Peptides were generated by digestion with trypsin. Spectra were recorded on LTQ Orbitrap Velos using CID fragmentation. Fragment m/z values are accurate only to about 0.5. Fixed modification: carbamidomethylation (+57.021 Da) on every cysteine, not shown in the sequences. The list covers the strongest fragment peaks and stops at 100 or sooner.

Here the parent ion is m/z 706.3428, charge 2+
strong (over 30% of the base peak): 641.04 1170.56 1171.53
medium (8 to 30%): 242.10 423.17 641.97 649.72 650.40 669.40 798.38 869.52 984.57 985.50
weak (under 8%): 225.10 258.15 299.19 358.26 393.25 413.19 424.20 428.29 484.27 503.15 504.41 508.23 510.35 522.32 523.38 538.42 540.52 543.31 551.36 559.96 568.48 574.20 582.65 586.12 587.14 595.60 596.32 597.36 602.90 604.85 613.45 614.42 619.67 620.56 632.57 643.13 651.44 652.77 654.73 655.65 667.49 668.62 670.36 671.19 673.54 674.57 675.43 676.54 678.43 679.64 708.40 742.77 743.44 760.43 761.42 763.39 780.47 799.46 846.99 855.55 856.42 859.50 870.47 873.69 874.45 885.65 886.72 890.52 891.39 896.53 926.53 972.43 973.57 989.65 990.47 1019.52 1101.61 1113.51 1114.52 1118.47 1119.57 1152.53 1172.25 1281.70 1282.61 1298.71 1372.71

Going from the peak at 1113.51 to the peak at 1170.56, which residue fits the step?
The gap equals 57.05 and corresponds to glycine (G), which has a residue mass of 57.02.

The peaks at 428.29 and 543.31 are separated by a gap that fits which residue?
The residue matching the gap of 115.02 is aspartate (D), residue mass 115.03.

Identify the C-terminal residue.
Lysine [K].

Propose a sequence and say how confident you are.
IQGEDAEFVFEK
Conf.: very strong

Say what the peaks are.
y(3) (423.17), y(4) (522.32), y(5) (669.40), y(6) (798.38), y(7) (869.52), y(8) (984.57), y(9) (1113.51), y(10) (1170.56), y(11)(2+) (649.72), b(2) (242.10), b(3) (299.19), b(4) (428.29), b(5) (543.31), b(9) (989.65), y(2)-18 (258.15), y(4)-18 (504.41), y(10)-18 (1152.53), y(11)-18(2+) (641.04), b(2)-17 (225.10), b(6)-18 (596.32), b(10)-18 (1118.47), y(3) M+1 (424.20), y(5) M+1 (670.36), y(6) M+1 (799.46), y(7) M+1 (870.47), y(8) M+1 (985.50), b(9) M+1 (990.47), y(9) M+1 (1114.52), y(10) M+1 (1171.53)